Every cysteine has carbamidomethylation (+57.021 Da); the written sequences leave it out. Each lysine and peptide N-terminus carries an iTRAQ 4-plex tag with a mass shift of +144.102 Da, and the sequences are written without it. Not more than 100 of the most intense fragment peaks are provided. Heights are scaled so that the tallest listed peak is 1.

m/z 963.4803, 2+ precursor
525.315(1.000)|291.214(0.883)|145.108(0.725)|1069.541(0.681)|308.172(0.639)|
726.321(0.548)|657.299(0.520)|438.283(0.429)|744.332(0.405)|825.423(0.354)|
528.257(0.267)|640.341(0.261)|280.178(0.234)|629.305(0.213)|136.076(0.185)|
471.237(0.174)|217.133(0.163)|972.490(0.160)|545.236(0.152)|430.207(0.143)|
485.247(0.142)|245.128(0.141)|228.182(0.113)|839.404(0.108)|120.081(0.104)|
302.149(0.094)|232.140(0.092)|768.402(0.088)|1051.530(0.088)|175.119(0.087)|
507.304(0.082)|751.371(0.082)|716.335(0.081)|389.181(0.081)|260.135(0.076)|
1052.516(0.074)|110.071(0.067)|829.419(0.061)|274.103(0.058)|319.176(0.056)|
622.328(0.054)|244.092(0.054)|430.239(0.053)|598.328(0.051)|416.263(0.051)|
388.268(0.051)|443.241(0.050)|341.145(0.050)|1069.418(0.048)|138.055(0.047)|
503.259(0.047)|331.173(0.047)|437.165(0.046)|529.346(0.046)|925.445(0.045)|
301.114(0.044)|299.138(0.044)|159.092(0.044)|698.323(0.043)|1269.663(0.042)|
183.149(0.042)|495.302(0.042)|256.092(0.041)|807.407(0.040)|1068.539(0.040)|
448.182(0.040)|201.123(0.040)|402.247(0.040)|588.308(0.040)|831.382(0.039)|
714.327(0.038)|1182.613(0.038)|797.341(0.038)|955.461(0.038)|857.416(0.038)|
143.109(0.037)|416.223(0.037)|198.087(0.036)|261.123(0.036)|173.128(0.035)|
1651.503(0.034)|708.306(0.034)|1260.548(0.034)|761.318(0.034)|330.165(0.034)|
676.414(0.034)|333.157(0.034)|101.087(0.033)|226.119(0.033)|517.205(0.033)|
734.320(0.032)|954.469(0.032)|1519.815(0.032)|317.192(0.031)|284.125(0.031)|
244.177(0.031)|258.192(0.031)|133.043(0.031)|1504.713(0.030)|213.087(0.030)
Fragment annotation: 291.214 y1 +K, 438.283 y2 +F, 525.315 y3 +S, 640.341 y4 +D, 768.402 y5 +Q, 825.423 y6 +G, 972.490 y7 +F, 1069.541 y8 +P, 1269.663 y10 +SL, 308.172 b1 +Y, 471.237 b2 +Y, 528.257 b3 +G, 657.299 b4 +E, 744.332 b5 +S, 857.416 b6 +L, 954.469 b7 +P, 507.304 y3-H2O, 622.328 y4-H2O, 751.371 y5-NH3, 807.407 y6-H2O, 955.461 y7-NH3, 1051.530 y8-H2O, 1052.516 y8-NH3, 726.321 b5-H2O, 839.404 b6-H2O, 280.178 a1, 443.241 a2, 629.305 a4, 716.335 a5, 829.419 a6, 173.128 internal SL-CO, 201.123 internal SL, 217.133 internal PF-CO, 244.092 internal QD, 245.128 internal PF, 256.092 internal GES-H2O, 274.103 internal GES, 301.114 internal GQD, 302.149 internal PFG, 330.165 internal ESL, 333.157 internal FGQ, 430.207 internal PFGQ, 437.165 internal YGES, 448.182 internal FGQD, 545.236 internal PFGQD, 120.081 immonium F, 136.076 immonium Y, 145.108 intact tag
Sequence: YYGESLPFGQDSFK, near certain
Calculated monoisotopic mass: 1924.9451 Da; Mass error: +0.5 ppm; Explained intensity: 80%; Backbone bonds with an ion: 13 of 13; Protein: Lysosomal Pro-X carboxypeptidase (Prcp, Q7TMR0); Protein positions: 122-135; Protein's organism: Mus musculus

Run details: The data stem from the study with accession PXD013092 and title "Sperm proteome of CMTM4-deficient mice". Sample organism: Mus musculus. Protease: trypsin. The experiment used Q Exactive as its mass spectrometer.